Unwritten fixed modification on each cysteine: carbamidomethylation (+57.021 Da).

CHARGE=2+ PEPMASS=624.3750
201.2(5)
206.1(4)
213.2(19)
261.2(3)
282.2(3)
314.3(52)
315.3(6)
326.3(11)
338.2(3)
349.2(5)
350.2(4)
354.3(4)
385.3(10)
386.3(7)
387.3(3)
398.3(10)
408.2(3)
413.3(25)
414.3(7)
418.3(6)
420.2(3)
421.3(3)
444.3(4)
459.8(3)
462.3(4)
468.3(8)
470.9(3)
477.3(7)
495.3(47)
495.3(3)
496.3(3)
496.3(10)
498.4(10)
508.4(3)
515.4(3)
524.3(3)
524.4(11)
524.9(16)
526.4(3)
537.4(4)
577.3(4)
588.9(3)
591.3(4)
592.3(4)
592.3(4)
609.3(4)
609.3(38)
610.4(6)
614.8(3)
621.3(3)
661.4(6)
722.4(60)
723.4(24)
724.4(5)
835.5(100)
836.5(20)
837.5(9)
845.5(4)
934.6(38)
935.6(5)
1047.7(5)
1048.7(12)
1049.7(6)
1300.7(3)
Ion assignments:
261.2	y3 +GGK
398.3	y4 +H
495.3	y5 +P
609.3	y6 +N
722.4	y7 +I
835.5	y8 +I
418.3	y8 2+
934.6	y9 +V
1047.7	y10 +L
524.4	y10 2+
201.2	b2 +SI
314.3	b3 +L
413.3	b4 +V
526.4	b5 +I
477.3	y5-H2O
591.3	y6-H2O
592.3	y6-NH3
508.4	b5-H2O
385.3	a4
498.4	a5
414.3	b4 13C
610.4	y6 13C
723.4	y7 13C
836.5	y8 13C
935.6	y9 13C
Matches:
- SILVIINPHGGK (high)
Theoretical neutral mass: 1246.7398 Da
Precursor error: -3.5 ppm
Explained intensity: 71%
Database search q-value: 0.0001
Protein match: Sphingoid long chain base kinase 4 (LCB4, Q12246)
Location: 228-239
Organism: Saccharomyces cerevisiae
Precursor neutral mass: 1246.735 Da

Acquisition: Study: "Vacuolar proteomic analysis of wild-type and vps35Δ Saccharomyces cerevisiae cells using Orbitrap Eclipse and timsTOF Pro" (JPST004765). Sample: Saccharomyces cerevisiae. Sample conditions: strain: BY4741; material: isolated vacuoles; genotype: vps35 deletion; time: stationary phase. The digesting enzyme was trypsin. Low-resolution MS/MS; allow 0.5 m/z on fragment masses.